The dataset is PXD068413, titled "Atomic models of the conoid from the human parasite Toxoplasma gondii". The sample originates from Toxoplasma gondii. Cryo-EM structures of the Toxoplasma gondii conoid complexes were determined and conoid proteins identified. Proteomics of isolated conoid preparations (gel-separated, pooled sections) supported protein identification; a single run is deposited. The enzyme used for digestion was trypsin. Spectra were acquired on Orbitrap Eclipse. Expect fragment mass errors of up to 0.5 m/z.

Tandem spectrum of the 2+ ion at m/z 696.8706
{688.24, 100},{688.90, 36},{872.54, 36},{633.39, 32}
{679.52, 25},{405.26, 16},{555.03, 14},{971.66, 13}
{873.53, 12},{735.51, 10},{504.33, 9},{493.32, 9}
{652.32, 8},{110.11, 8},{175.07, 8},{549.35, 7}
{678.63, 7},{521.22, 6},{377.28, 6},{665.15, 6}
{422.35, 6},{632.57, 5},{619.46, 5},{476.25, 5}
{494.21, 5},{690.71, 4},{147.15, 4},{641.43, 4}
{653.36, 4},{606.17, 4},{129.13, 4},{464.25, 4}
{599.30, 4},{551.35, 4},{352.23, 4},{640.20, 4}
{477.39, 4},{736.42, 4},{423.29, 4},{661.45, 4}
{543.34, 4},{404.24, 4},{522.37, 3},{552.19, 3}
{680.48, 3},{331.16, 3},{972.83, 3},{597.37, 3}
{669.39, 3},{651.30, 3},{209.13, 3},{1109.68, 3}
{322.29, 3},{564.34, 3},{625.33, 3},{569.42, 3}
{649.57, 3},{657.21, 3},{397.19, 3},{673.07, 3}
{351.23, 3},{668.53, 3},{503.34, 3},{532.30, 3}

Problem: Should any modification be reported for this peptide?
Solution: No reportable modification.

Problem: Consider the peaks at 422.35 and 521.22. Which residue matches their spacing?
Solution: The gap amounts to 98.87; the matching residue is valine (V) at residue mass 99.07.

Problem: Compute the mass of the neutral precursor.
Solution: Evaluating 2 × (m/z − 1.00728) gives 1391.727 Da.

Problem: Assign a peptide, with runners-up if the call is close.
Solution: QGVHVHSVSTSVR
Match probability: 99%
Lower-ranked matches: -

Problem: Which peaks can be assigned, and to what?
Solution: {"imm H": 110.11, "y1": 175.07, "b4-H2O": 404.24, "b4-NH3": 405.26, "b4": 422.35, "a5": 493.32, "b5-H2O": 503.34, "b5-NH3": 504.33, "b5": 521.22, "y5-NH3": 532.30, "y5": 549.35, "y10++": 555.03, "b6-NH3": 641.43, "precursor-H2O++": 688.24, "y7": 735.51, "y7 isotope": 736.42, "y8": 872.54, "y8 isotope": 873.53, "y9": 971.66, "y9 isotope": 972.83}

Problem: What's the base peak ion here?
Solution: The m/z 688.24 peak is precursor-H2O++, meaning the whole peptide after loss of water.

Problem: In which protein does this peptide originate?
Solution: NUP210 Ig-like domain-containing protein (TGME49_297745, S8GJZ6), residues 1317 to 1329.

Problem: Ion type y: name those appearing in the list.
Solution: y1, y5, y7, y8, y9 and y10.

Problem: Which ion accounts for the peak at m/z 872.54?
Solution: m/z 872.54 is assigned as y8, that is, the last 8 residues (HSVSTSVR), charge 1+.